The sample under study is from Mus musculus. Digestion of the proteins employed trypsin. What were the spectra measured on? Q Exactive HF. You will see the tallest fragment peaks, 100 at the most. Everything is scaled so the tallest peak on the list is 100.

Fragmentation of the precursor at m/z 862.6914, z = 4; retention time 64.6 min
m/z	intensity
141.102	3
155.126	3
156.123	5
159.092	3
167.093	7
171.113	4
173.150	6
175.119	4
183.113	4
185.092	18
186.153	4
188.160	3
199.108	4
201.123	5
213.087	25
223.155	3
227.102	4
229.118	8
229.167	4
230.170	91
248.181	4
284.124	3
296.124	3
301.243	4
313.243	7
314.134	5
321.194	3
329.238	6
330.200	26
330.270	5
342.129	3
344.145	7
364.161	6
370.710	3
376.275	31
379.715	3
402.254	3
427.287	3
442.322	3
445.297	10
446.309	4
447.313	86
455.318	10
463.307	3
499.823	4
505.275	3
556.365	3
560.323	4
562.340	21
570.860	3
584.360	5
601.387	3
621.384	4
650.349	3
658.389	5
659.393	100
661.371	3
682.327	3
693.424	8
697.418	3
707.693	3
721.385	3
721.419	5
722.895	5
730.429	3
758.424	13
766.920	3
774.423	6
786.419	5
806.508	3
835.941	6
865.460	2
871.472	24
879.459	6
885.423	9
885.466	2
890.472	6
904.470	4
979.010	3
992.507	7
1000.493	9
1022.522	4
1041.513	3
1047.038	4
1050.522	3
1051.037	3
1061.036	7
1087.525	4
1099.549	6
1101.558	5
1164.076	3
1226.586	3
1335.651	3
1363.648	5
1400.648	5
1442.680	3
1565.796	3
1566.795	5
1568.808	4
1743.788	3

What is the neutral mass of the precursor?
3446.736 Da, calculated as (m/z − 1.00728) × 4.

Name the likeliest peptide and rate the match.
IDDPTDSK(tmt)PEDWDK(tmt)PEHIPDPDAK(tmt)
Assignment confidence: near certain, 99%

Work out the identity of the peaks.
ion	m/z
y1	376.275
y2	447.313
y3	562.340
y4	659.393
y4++	330.200
y5	774.423
y6	871.472
b2	229.118
b3	344.145
b8	1101.558
b11	1442.680
b13	1743.788
b14++	1051.037
b15++	1099.549
b16++	1164.076
y4-H2O++	321.194
a2	201.123
internal-PT-CO	171.113
internal-DP-CO	185.092
internal-PT	199.108
internal-DP	213.087
internal-PE	227.102
internal-PDA	284.124
internal-DPT-H2O	296.124
internal-DPT	314.134
internal-PED	342.129
internal-PEH	364.161
internal-SK(tmt)-H2O	427.287
internal-SK(tmt)	445.297
internal-K(tmt)P	455.318
internal-DSK(tmt)	560.323
internal-K(tmt)PE	584.360
internal-TDSK(tmt)	661.371
internal-K(tmt)PEH	721.419
internal-PTDSK(tmt)	758.424
internal-PEDWDK(tmt)	1000.493
immonium W	159.092
intact tag	230.170

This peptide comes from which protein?
Calreticulin (Calr, P14211), residues 225 to 248.

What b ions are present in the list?
b2, b3, b8, b11, b13, b14, b15 and b16.